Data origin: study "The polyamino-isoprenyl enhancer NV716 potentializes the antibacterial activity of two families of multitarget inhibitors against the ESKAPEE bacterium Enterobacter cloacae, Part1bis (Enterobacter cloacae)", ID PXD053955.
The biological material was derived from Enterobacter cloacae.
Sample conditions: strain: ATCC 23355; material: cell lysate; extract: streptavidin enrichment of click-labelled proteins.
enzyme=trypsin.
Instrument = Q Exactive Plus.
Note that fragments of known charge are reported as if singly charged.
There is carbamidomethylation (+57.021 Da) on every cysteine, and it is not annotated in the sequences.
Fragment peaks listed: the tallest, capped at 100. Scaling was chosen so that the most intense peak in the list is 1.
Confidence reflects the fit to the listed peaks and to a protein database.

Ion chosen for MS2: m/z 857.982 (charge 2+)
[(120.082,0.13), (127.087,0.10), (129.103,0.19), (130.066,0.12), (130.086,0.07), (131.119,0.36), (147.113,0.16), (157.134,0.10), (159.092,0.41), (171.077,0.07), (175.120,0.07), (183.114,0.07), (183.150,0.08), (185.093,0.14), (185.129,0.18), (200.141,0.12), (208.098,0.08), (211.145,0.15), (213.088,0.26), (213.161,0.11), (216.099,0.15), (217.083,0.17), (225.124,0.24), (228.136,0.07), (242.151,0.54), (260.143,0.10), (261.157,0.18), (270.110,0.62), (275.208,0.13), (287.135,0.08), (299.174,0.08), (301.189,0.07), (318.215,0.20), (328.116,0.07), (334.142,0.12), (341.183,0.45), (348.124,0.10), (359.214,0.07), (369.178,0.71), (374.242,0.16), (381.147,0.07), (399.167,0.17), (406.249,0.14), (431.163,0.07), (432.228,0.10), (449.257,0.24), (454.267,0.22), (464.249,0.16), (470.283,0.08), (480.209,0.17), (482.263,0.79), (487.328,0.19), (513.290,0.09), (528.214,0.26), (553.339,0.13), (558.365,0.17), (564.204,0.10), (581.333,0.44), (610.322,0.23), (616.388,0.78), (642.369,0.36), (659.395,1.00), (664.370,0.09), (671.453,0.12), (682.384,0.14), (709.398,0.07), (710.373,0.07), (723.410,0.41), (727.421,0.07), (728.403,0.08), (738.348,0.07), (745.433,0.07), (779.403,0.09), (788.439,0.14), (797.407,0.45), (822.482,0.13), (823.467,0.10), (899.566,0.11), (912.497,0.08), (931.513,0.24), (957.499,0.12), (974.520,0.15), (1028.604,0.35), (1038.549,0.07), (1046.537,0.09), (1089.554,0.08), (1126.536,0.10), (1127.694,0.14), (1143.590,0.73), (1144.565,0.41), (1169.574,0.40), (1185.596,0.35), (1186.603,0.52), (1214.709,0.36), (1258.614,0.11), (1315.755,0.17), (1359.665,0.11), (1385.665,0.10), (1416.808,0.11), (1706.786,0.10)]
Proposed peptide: LANTTSVEEVLALLNK
Posterior probability: 90%
Other candidates: none close
Molecular formula: C75H131N19O26
Calculated mass: 1713.9513 Da
Explained intensity: 13%
Cleavages seen: 12 of 15
Neutral mass: 1713.949 Da
Order not fixed by the main ion series: L1-A2, S6-V7, E9-V10
Explained peaks: y11 1214.709 | y9 1028.604 | y1-H2O 129.103 | y4 487.328 | y2 261.157 | b2 185.129 | y12 1315.755 | y5 558.365 | y3 374.242 | y1 147.113 | y6 671.453 | y13 1416.808 | y8 899.566 | a2 157.134 | b3 299.174 | y1-NH3 130.086